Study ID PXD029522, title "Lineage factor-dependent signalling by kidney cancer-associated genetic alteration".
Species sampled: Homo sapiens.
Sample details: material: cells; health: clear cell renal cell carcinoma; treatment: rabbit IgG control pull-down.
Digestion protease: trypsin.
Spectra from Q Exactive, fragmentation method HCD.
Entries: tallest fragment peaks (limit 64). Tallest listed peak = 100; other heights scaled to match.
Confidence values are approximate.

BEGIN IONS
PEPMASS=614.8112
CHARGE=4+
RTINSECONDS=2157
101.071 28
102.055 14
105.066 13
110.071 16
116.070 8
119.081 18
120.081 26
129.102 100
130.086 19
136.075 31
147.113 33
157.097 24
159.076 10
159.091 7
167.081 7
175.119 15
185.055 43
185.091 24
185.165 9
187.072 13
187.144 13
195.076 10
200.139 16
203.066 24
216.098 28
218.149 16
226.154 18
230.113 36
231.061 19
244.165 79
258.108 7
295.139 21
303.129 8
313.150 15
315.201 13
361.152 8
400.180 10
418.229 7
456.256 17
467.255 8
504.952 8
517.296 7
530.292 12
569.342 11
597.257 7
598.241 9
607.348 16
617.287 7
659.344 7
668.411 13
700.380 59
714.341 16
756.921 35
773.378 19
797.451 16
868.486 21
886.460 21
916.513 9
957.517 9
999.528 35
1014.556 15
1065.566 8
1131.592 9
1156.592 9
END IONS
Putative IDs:
  DDPSQSTNVLGEAKKLNESQAPK - very high, 99%
Modifications: none | Chemical formula: C102H170N30O40 | Intensity explained: 52% | Bond coverage: 12 of 22 | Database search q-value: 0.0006 | Source protein: Immunoglobulin G-binding protein A (spa, P38507) | Location: 131-153 | Taxon: Staphylococcus aureus | Measured neutral mass: 2455.216 Da | Stretches of unproven order: P3-Q5, S6-V9, G11-E12, A13-K14, N17-E18, S19-Q20
Peak identities: y1 +K (147.113) | y2 +P (244.165) | y3 +A (315.201) | y5 +SQ (530.292) | y7 +NE (773.378) | y8 +L (886.460) | y9 +K (1014.556) | y11++ +AK (607.348) | y13++ +GE (700.380) | y13+++ (467.255) | y14++ +L (756.921) | y14+++ (504.952) | y18++ (957.517) | b2 +DD (231.061) | y1-H2O (129.102) | y1-NH3 (130.086) | y2-H2O (226.154) | y15-H2O++ (797.451) | a2 (203.066) | internal GEA (258.108) | internal PSQ-H2O (295.139) | internal SQS (303.129) | internal PSQ (313.150) | internal PSQS (400.180) | immonium Q (101.071) | immonium E (102.055)